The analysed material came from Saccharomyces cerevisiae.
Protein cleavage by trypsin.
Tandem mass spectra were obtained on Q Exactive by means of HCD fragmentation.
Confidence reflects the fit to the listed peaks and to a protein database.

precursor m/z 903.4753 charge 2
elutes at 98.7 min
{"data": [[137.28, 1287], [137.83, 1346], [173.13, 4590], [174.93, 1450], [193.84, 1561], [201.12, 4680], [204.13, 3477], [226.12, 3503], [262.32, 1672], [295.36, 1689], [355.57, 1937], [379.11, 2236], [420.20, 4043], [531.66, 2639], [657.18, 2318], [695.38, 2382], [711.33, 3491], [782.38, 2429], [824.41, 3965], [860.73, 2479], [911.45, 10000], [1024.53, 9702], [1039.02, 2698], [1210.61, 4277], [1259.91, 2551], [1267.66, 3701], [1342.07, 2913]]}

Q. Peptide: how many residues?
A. Length: 16 residues.

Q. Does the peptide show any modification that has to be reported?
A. Negative.

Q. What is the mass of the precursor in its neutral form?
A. The neutral mass is 1804.936 Da, from (m/z − 1.00728) × 2.

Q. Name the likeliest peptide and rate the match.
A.
1) SILGPQWLSLYQTDGK | secure

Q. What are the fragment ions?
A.
m/z 173.13: a2
m/z 201.12: b2
m/z 204.13: y2
m/z 226.12: int PQ
m/z 420.20: y4
m/z 711.33: y6
m/z 824.41: y7
m/z 911.45: y8
m/z 1024.53: y9
m/z 1210.61: y10

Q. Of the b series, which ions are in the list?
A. b2.

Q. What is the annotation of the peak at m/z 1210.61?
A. The signal at m/z 1210.61 is annotated y10: the last 10 residues (WLSLYQTDGK), charge 1+.

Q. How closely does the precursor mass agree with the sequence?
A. Referenced to the computed m/z of 903.4753, the error is +0.1 ppm.

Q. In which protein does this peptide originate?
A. tRNA (uracil-O(2)-)-methyltransferase (TRM44, Q02648), residues 29 to 44.